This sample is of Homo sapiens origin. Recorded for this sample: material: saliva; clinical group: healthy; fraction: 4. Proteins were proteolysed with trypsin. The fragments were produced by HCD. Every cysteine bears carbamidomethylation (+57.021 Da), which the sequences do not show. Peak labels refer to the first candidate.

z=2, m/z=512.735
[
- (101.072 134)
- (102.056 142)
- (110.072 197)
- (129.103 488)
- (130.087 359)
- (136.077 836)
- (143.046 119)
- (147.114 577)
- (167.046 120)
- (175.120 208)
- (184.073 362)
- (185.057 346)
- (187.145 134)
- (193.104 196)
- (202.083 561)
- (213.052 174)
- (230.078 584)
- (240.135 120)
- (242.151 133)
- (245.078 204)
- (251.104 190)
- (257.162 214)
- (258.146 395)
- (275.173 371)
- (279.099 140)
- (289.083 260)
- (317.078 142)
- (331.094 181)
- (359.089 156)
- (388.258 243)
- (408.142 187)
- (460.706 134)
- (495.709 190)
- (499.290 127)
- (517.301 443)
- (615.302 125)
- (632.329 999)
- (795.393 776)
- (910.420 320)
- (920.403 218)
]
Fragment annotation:
y1: 147.114
y2: 275.173
y3: 388.258
y4: 517.301
y5: 632.329
y6: 795.393
y7: 910.420
b2: 230.078
y1-H2O: 129.103
y1-NH3: 130.087
y2-H2O: 257.162
y2-NH3: 258.146
y4-H2O: 499.290
y5-NH3: 615.302
b2-NH3: 213.052
a2: 202.083
int(LQ): 242.151
int(DQ(deam)): 245.078
int(DY-CO): 251.104
int(DY): 279.099
int(YDQ(deam)): 408.142
immonium Q: 101.072
immonium Y: 136.077
Proposed peptides:
#1 NDYDQ(deam)LQK	very high
PTMs: deamidation on Q5
Chemical formula: C43H65N11O18
Calculated mass: 1023.4509 Da
Intensity explained: 73%
Cleavages seen: 7 of 7
Protein: Desmoplakin (DSP, P15924)
Position in protein: 1137-1144
Protein's organism: Homo sapiens